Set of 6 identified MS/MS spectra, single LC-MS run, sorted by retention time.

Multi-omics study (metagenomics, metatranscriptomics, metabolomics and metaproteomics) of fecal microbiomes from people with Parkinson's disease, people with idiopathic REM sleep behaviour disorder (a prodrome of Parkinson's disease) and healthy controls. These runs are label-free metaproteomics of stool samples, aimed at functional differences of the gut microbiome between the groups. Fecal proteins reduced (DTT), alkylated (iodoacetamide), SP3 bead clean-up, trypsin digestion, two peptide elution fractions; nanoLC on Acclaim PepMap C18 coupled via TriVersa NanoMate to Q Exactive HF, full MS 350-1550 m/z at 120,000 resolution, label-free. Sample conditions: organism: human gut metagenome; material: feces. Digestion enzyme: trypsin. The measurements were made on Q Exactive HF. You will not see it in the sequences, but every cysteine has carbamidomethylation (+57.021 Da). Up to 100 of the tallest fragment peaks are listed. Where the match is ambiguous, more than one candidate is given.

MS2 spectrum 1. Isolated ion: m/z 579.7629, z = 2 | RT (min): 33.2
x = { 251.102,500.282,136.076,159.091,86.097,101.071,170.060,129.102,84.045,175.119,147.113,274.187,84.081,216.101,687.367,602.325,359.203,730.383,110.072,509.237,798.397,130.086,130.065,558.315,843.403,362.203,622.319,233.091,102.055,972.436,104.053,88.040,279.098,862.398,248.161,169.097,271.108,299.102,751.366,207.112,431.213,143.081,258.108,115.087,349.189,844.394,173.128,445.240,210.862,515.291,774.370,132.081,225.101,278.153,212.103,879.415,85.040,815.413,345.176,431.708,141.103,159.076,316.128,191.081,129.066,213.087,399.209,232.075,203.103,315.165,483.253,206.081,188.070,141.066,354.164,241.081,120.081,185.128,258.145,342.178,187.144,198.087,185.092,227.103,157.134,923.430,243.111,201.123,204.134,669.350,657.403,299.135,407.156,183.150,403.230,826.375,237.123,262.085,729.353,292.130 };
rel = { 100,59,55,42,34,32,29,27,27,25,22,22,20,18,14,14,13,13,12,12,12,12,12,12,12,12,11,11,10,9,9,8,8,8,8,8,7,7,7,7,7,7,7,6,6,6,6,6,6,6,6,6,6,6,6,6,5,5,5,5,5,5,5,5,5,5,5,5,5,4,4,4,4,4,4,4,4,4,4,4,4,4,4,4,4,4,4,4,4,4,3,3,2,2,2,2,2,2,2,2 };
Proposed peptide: WENNDPEVR (0.98)
Molecular formula: C49H71N15O18
Matched peaks: 84.045 [imm. E-H2O], 88.040 [imm. D], 102.055 [imm. E], 159.091 [imm. W], 175.119 [y1], 274.187 [y2], 316.128 [b2], 403.230 [y3], 483.253 [y4-NH3], 500.282 [y4], 729.353 [y6], 826.375 [y7-NH3], 843.403 [y7], 972.436 [y8]
Likely also present: DYQELM(+15.99)NTK, 2+, precursor 579.26. Ions: 147.113 [y1], 248.161 [y2], 279.098 [b2], 362.203 [y3], 407.156 [b3], 509.237 [y4], 622.319 [y5], 751.366 [y6]

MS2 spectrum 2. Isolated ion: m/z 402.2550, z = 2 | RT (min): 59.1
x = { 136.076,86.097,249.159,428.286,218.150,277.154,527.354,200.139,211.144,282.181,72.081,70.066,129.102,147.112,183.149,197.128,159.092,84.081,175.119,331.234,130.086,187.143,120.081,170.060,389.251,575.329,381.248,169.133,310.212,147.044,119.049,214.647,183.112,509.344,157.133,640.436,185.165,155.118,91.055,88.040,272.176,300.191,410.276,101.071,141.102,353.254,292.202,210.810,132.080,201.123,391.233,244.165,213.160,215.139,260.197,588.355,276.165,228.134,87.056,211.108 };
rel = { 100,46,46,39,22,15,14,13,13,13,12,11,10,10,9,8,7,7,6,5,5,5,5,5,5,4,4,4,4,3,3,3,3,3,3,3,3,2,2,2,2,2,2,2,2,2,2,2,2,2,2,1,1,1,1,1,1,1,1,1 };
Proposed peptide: YIVPIAK (0.99)
Molecular formula: C40H66N8O9
Matched peaks: 70.066 [imm. P], 72.081 [imm. V], 84.081 [imm. K-NH3], 86.097 [imm. L/I], 129.102 [y1-H2O], 130.086 [y1-NH3], 136.076 [imm. Y], 147.112 [y1], 169.133 [internal-VP-CO], 183.149 [internal-PI-CO], 185.165 [internal-IV-CO], 197.128 [internal-VP], 200.139 [y2-H2O], 201.123 [y2-NH3], 211.144 [internal-PI], 213.160 [internal-IV], 214.647 [y4 2+], 218.150 [y2], 249.159 [a2], 277.154 [b2], 282.181 [internal-PIA], 310.212 [internal-IVP], 331.234 [y3], 381.248 [internal-VPIA], 410.276 [y4-H2O], 428.286 [y4], 527.354 [y5], 640.436 [y6]

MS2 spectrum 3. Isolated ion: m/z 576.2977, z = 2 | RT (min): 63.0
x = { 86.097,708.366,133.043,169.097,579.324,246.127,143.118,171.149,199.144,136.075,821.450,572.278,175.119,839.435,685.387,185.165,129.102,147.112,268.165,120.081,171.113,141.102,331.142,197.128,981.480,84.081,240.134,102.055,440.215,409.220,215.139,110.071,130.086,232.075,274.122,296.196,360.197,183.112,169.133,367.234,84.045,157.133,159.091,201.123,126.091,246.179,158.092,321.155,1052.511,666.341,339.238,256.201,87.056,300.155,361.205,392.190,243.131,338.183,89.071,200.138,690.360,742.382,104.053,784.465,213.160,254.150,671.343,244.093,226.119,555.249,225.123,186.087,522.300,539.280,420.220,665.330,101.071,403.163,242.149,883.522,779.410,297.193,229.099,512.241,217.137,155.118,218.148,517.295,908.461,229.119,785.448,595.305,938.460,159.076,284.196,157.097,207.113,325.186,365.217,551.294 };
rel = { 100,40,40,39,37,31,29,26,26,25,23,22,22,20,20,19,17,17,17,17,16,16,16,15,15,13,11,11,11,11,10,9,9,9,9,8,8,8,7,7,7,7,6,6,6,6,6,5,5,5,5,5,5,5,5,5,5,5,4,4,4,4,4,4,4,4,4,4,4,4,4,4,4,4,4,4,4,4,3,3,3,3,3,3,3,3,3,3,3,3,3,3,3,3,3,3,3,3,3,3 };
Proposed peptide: VACLEGIAYR (0.99)
Molecular formula: C50H82N14O15S
Matched peaks: 84.045 [imm. E-H2O], 86.097 [imm. L/I], 102.055 [imm. E], 133.043 [imm. C(cam)], 136.075 [imm. Y], 143.118 [a2], 158.092 [y1-NH3], 171.113 [b2], 175.119 [y1], 242.149 [internal-GIA], 300.155 [internal-LEG], 321.155 [y2-NH3], 331.142 [b3], 338.183 [y2], 392.190 [y3-NH3], 403.163 [internal-CLE], 409.220 [y3], 522.300 [y4], 579.324 [y5], 690.360 [y6-H2O], 708.366 [y6], 821.450 [y7], 981.480 [y8], 1052.511 [y9]
Likely also present: APVVVPAGVDVK, 2+, precursor 575.85. Ions: 147.112 [y1], 169.097 [b2], 246.179 [y2], 268.165 [b3], 361.205 [y3], 367.234 [b4], 517.295 [y5], 685.387 [y7], 883.522 [y9]

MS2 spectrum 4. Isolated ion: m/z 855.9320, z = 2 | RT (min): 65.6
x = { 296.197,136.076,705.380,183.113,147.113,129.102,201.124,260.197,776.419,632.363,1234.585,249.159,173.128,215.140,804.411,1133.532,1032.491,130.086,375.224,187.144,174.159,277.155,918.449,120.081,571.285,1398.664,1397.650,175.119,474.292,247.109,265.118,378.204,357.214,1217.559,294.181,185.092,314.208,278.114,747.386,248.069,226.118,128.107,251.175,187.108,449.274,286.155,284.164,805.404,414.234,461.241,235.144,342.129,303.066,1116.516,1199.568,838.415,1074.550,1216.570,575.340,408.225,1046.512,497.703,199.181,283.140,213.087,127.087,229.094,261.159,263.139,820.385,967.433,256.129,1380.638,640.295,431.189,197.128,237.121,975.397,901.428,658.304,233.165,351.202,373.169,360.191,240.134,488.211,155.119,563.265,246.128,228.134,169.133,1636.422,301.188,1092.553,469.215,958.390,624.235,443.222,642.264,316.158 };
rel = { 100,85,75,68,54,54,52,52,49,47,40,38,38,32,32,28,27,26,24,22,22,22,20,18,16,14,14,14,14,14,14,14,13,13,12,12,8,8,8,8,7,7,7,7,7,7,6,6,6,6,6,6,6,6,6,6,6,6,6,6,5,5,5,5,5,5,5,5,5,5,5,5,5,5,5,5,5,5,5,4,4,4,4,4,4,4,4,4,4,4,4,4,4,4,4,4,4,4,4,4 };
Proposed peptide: VTLYTTNNGDGTVDIK (0.99)
Molecular formula: C73H119N19O28
Matched peaks: 129.102 [y1-H2O], 130.086 [y1-NH3], 136.076 [imm. Y], 147.113 [y1], 173.128 [a2], 183.113 [b2-H2O], 187.144 [internal-TL-CO], 197.128 [internal-TL-H2O], 201.124 [b2], 215.140 [internal-TL], 229.094 [internal-NN], 237.121 [internal-YT-CO], 247.109 [internal-YT-H2O], 249.159 [internal-LY-CO], 260.197 [y2], 265.118 [internal-YT], 277.155 [internal-LY], 296.197 [b3-H2O], 314.208 [b3], 357.214 [y3-H2O], 360.191 [internal-TLY-H2O], 373.169 [internal-DGTV], 375.224 [y3], 378.204 [internal-TLY], 431.189 [internal-TTNN], 474.292 [y4], 575.340 [y5], 632.363 [y6], 747.386 [y7], 804.411 [y8], 901.428 [y9-NH3], 918.449 [y9], 1032.491 [y10], 1116.516 [y11-NH3], 1133.532 [y11], 1216.570 [y12-H2O], 1217.559 [y12-NH3], 1234.585 [y12], 1380.638 [y13-NH3], 1397.650 [y13], 1398.664 [y13 13C]

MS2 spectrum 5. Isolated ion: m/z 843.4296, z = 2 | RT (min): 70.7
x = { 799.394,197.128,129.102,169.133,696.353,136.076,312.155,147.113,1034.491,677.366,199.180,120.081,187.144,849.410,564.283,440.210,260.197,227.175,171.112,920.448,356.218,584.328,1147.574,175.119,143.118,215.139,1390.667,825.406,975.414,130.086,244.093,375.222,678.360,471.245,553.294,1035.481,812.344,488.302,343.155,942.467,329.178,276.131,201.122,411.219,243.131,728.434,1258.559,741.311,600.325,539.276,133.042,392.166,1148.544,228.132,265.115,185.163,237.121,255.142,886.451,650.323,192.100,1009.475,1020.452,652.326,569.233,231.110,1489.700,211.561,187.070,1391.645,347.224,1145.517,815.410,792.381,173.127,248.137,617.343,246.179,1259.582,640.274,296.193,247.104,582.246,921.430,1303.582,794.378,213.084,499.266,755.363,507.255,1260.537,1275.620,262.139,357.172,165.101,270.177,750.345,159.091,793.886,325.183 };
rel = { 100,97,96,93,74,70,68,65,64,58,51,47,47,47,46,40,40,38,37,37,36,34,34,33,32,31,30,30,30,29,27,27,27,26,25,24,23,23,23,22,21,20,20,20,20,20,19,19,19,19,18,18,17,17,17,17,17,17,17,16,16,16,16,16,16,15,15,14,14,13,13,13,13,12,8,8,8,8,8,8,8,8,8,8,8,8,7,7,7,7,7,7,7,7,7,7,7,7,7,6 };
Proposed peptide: VPVDQLNAGDIGCTVK (0.99)
Molecular formula: C71H120N20O25S
Matched peaks: 129.102 [y1-H2O], 130.086 [y1-NH3], 133.042 [imm. C(cam)], 147.113 [y1], 169.133 [a2], 197.128 [b2], 246.179 [y2], 296.193 [b3], 312.155 [internal-PVD], 347.224 [y3], 357.172 [internal-DQL], 411.219 [b4], 440.210 [internal-PVDQ], 507.255 [y4], 539.276 [b5], 553.294 [internal-PVDQL], 564.283 [y5], 677.366 [y6], 792.381 [y7], 793.886 [y15 2+], 849.410 [y8], 920.448 [y9], 1009.475 [b10], 1034.491 [y10], 1147.574 [y11], 1275.620 [y12], 1390.667 [y13], 1489.700 [y14]

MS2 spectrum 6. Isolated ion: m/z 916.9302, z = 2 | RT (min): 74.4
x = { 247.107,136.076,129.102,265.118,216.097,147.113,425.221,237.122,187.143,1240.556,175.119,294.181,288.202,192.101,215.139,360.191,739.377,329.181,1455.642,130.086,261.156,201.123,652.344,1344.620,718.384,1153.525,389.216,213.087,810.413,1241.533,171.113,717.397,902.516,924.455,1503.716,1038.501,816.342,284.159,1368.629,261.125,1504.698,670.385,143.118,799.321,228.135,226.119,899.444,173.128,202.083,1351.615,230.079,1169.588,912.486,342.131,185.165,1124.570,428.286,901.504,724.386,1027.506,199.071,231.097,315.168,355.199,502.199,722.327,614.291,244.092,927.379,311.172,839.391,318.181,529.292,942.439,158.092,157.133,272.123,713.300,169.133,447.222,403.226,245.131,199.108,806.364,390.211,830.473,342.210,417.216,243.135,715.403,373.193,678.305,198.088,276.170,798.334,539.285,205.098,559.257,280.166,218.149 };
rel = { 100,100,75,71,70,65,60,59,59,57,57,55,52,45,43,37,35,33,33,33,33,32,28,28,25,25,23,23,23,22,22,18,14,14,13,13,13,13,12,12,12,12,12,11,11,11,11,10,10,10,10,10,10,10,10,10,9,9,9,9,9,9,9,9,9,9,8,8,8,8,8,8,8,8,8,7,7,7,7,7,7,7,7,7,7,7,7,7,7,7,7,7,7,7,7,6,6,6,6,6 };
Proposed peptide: YTLSQSDNNASNIMFK (0.95)
Molecular formula: C78H121N21O28S
Matched peaks: 129.102 [y1-H2O], 130.086 [y1-NH3], 136.076 [imm. Y], 147.113 [y1], 173.128 [internal-LS-CO], 187.143 [internal-TL-CO], 198.088 [internal-SQ-H2O], 201.123 [internal-LS], 202.083 [internal-SN], 215.139 [internal-TL], 216.097 [internal-SQ], 228.135 [internal-NI], 237.122 [a2], 245.131 [internal-IM], 247.107 [b2-H2O], 265.118 [b2], 276.170 [y2-H2O], 294.181 [y2], 311.172 [internal-LSQ-H2O], 329.181 [internal-LSQ], 360.191 [b3-H2O], 425.221 [y3], 447.222 [b4-H2O], 652.344 [y5], 739.377 [y6], 810.413 [y7], 924.455 [y8], 1038.501 [y9], 1153.525 [y10], 1240.556 [y11], 1368.629 [y12], 1455.642 [y13]